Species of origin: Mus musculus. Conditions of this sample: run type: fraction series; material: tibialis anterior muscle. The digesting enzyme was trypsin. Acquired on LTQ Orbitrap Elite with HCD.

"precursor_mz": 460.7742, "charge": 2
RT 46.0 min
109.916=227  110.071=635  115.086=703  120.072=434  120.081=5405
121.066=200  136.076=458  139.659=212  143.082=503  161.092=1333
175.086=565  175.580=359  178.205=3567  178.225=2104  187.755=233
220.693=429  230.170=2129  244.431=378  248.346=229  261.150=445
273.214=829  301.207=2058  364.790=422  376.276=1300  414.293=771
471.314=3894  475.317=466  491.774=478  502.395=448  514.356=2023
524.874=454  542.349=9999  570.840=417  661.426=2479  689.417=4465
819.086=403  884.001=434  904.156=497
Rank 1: [+229.1629]-AIGAFAAA
Est. probability: 99%
Mods: a TMT 6/10/11-plex tag on the N-terminus | Error: +0.9 ppm | Protein: Parvalbumin alpha (Pvalb, P32848) | Location: 15-22 | Organism: Mus musculus | Precursor neutral mass: 919.534 Da | Peptide ends: one end was not made by the enzyme | Residues the ladder does not order: none
Fragment ions:
| m/z | ion |
|---|---|
| 120.081 | immonium F |
| 143.082 | y2-H2O |
| 161.092 | y2 |
| 230.170 | intact tag |
| 273.214 | a1 |
| 301.207 | b1 |
| 414.293 | b2 |
| 471.314 | b3 |
| 514.356 | a4 |
| 542.349 | b4 |
| 661.426 | a5 |
| 689.417 | b5 |